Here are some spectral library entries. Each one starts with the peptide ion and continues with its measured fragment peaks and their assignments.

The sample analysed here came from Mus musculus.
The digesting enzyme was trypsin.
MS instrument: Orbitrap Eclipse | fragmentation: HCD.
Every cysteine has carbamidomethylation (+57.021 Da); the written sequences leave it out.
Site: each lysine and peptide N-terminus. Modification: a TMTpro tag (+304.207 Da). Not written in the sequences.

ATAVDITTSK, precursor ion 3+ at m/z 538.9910
-----
110.072 [7]
175.108 [2] [TT-28 internal]
181.601 [2]
185.092 [4] [TT-18 internal]
197.129 [1] [IT-18 internal]
201.124 [6] [DI-28 internal]
203.103 [2] [TT internal]
209.140 [1]
215.103 [4] [VD internal]
215.139 [1] [IT internal]
229.119 [1] [DI internal]
230.171 [3]
233.181 [1]
265.667 [2]
286.140 [2] [AVD internal]
289.186 [1]
302.194 [2]
305.215 [3] [intact tag]
312.156 [3] [DIT-18 internal]
312.168 [1]
324.207 [3]
330.166 [2] [DIT internal]
339.709 [2]
352.717 [6]
376.252 [6] [b1]
381.720 [2]
388.289 [1]
445.247 [2]
451.321 [22] [y1]
459.289 [2] [b2-18]
477.300 [9] [b2]
479.780 [2]
488.786 [4]
520.342 [4] [a3]
530.327 [3] [b3-18]
537.350 [2]
547.335 [1]
548.337 [42] [b3]
582.322 [1]
603.380 [2]
619.411 [2] [a4]
621.390 [2] [y3-18]
626.363 [11]
639.401 [28] [y3]
647.406 [19] [b4]
653.359 [5]
678.411 [1]
704.427 [8]
722.438 [1] [y4-18]
724.433 [1]
725.433 [2]
740.448 [18] [y4]
752.427 [9]
761.431 [3]
762.433 [100] [b5]
847.522 [1] [a6]
853.532 [1] [y5]
875.517 [8] [b6]
958.554 [3] [b7-18]
968.559 [1] [y6]
976.564 [2] [b7]
-----
Posterior probability: 99%

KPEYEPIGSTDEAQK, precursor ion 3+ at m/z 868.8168
-----
181.603 [18]
183.149 [8]
227.103 [6] [PE internal]
230.170 [23]
233.180 [9]
305.214 [21] [intact tag]
355.264 [9]
369.262 [24] [b1^2]
388.288 [16]
451.320 [46] [y1]
482.309 [19] [b3^2]
519.208 [8] [PEYE internal]
549.843 [10]
562.352 [11] [y2-17]
563.841 [22] [b4^2]
571.271 [8] [PIGSTD internal]
576.380 [10]
577.380 [14]
579.379 [33] [y2]
580.390 [9]
581.395 [10]
582.398 [14]
614.365 [21]
628.362 [100] [b5^2]
650.415 [37] [y3]
675.366 [9] [y10^2]
676.889 [47] [b6^2]
709.522 [11] [a1]
719.433 [12]
733.431 [28] [b7^2]
736.514 [9]
737.516 [61] [b1]
761.447 [11] [y4-18]
761.941 [11] [b8^2]
779.458 [24] [y4]
796.451 [8] [b9-18^2]
805.456 [7] [b9^2]
862.812 [12] [p-18^3]
894.485 [22] [y5]
913.495 [17] [b11^2]
963.612 [7] [b3]
978.015 [11] [b12^2]
995.532 [16] [y6]
1077.564 [6] [b14^2]
1082.564 [17] [y7]
1094.583 [6]
1095.579 [8]
1098.679 [6] [a4]
1099.595 [8]
1100.598 [12]
1126.679 [6] [b4]
1138.586 [5]
1139.585 [53] [y8]
1222.149 [13]
1222.652 [22]
1224.156 [10]
1227.723 [8] [a5]
1252.670 [10] [y9]
1255.718 [32] [b5]
1331.713 [6] [y10-18]
1349.723 [55] [y10]
1465.853 [7] [b7]
1478.766 [5] [y11]
1867.927 [29] [y14]
-----
Posterior probability: 99%

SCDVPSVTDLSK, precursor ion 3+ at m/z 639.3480
-----
136.076 [3]
157.097 [4] [PS-28 internal]
167.082 [11] [PS-18 internal]
175.119 [6]
181.598 [4]
181.604 [16]
185.092 [8] [PS internal]
201.123 [3] [VT internal]
217.082 [4] [TD internal]
230.171 [8]
233.180 [3]
244.093 [4]
266.150 [10] [VPS-18 internal]
284.161 [4] [VPS internal]
305.215 [10] [intact tag]
367.198 [7]
376.252 [11]
383.690 [3]
385.208 [3] [PSVT internal]
388.288 [4]
392.247 [4] [b1]
420.241 [3]
451.320 [46] [y1]
452.283 [5]
469.280 [3]
482.225 [7]
489.336 [7]
500.236 [12] [PSVTD internal]
538.352 [55] [y2]
568.350 [10]
575.836 [4] [y8^2]
588.405 [9]
614.383 [8]
614.657 [3]
618.658 [4]
651.436 [21] [y3]
659.442 [5]
666.303 [4]
667.261 [4]
667.304 [100] [b3]
716.463 [3]
738.378 [9] [a4]
743.427 [4]
766.373 [88] [b4]
766.463 [17] [y4]
782.472 [3]
804.450 [3]
826.390 [6]
867.511 [18] [y5]
877.976 [5]
878.480 [9]
880.987 [7]
932.447 [16] [b6-18]
938.460 [3]
947.468 [7]
950.458 [12] [b6]
1049.525 [4] [b7]
1116.528 [5]
1117.531 [9]
1120.540 [3]
1121.545 [6]
1122.550 [9]
1150.664 [4] [y8]
1265.601 [6] [b9]
-----
Posterior probability: 99%

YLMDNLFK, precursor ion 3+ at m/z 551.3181
-----
120.081 [23] [imm(F)]
181.599 [8]
181.606 [4]
183.113 [3]
185.056 [2]
200.139 [3]
212.067 [2]
230.077 [7] [DN internal]
230.170 [7]
233.180 [5]
247.075 [6] [MD internal]
248.194 [1]
280.129 [3]
294.119 [2]
298.140 [7]
300.199 [2]
305.215 [11] [intact tag]
360.158 [2] [LMD internal]
361.118 [3] [MDN internal]
388.289 [4]
404.284 [2]
407.204 [2]
418.299 [3]
434.294 [1] [y1-17]
440.283 [10] [a1]
450.318 [3]
451.320 [100] [y1]
452.250 [2]
468.278 [48] [b1]
508.342 [2]
519.310 [2]
527.783 [2] [y6-17^2]
531.382 [2]
532.386 [2]
534.273 [3]
553.367 [6] [a2]
564.405 [2]
576.330 [2]
580.358 [1]
581.362 [65] [b2]
597.386 [2]
598.389 [79] [y2]
631.454 [2]
662.369 [3]
665.453 [2]
684.408 [3] [a3]
711.472 [3] [y3]
712.403 [24] [b3]
729.432 [1]
732.421 [4]
733.406 [2]
736.491 [1]
804.443 [8]
825.379 [2]
827.430 [45] [b4]
844.455 [2]
896.447 [2]
913.477 [7] [a5]
923.460 [2] [b5-18]
924.460 [2] [b5-18 13C]
925.447 [1]
940.472 [2]
941.473 [43] [b5]
1054.558 [3] [b6]
-----
Posterior probability: 99%

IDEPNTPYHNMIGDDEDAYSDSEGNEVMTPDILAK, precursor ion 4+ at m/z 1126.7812
-----
110.071 [5] [imm(H)]
136.076 [14] [imm(Y)]
181.601 [32]
185.092 [5] [PD-28 internal]
213.087 [32] [PD internal]
230.170 [9]
233.095 [6] [MT internal]
244.093 [9] [NE internal]
298.177 [6]
301.115 [12] [EGN internal]
305.215 [7] [intact tag]
314.135 [10] [TPD internal]
326.171 [25] [PDI internal]
390.304 [6] [a1]
418.298 [12] [b1]
439.255 [5] [PDIL internal]
451.320 [70] [y1]
480.806 [8] [y6^2]
517.189 [7]
522.357 [99] [y2]
533.325 [37] [b2]
635.442 [59] [y3]
662.368 [33] [b3]
686.347 [8] [b9^2]
686.849 [8] [b9^2 13C]
719.248 [7]
743.369 [20] [b10^2]
743.870 [24] [b10^2 13C]
748.526 [20] [y4]
808.889 [21] [b11^2]
851.935 [5]
863.553 [11] [y5]
865.431 [22] [b12^2]
865.932 [26] [b12^2 13C]
873.465 [12] [b5]
893.943 [6] [b13^2]
951.456 [9] [b14^2]
951.957 [13] [b14^2 13C]
956.501 [7] [b6-18]
960.605 [100] [y6]
974.512 [21] [b6]
1008.969 [8] [b15^2]
1009.469 [12] [b15^2 13C]
1061.653 [26] [y7]
1072.453 [6]
1073.991 [6]
1122.495 [6] [b17-17^2]
1131.003 [16] [b17^2]
1131.504 [36] [b17^2 13C]
1153.026 [5]
1158.019 [7] [b18-17^2]
1166.523 [21] [b18^2]
1167.024 [45] [b18^2 13C]
1192.694 [27] [y8]
1234.630 [12] [b8]
1235.057 [8]
1240.544 [5]
1248.054 [7] [b19^2]
1248.556 [23]
1291.761 [7] [y9]
1349.586 [14]
1371.687 [6] [b9]
1372.689 [7] [b9 13C]
1457.625 [6]
-----
Posterior probability: 99%